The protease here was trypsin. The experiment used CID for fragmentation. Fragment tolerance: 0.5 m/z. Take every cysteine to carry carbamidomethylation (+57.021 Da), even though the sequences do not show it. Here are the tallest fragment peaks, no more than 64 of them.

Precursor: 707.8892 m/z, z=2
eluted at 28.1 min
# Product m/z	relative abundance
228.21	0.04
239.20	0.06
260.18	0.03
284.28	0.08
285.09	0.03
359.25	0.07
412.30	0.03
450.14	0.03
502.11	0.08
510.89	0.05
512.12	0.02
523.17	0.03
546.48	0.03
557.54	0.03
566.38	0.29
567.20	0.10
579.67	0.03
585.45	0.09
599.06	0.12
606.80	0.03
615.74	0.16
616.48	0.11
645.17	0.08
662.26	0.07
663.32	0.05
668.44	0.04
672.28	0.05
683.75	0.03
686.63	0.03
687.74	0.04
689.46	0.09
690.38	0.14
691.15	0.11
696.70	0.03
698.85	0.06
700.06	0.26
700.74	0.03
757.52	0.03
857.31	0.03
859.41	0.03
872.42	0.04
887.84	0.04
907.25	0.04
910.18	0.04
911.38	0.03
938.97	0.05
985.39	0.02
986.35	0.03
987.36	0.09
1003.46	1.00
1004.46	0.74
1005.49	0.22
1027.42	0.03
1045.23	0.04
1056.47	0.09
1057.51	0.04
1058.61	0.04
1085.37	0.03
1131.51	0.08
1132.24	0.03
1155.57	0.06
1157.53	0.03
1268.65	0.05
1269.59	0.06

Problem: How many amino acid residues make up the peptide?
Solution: A total of 13 residues.

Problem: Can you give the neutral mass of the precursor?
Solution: Neutral mass = 2 × (m/z − 1.00728) = 1413.764 Da.

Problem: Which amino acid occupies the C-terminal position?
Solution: That is lysine (K).

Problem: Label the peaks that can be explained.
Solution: 260.18 -> y2, 284.28 -> b3, 359.25 -> y3, 412.30 -> b4, 566.38 -> b6, 567.20 -> b6 M+1, 615.74 -> y11 2+, 689.46 -> y6, 698.85 -> parent-H2O 2+, 985.39 -> y9-H2O, 986.35 -> y9-NH3, 1003.46 -> y9, 1004.46 -> y9 M+1, 1056.47 -> b10, 1057.51 -> b10 M+1, 1131.51 -> y10, 1155.57 -> b11, 1268.65 -> b12

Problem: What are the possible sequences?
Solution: AIVKPGCSQDVLK 99%

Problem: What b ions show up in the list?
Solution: b3, b4, b6, b10, b11 and b12.

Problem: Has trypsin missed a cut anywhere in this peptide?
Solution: No, none.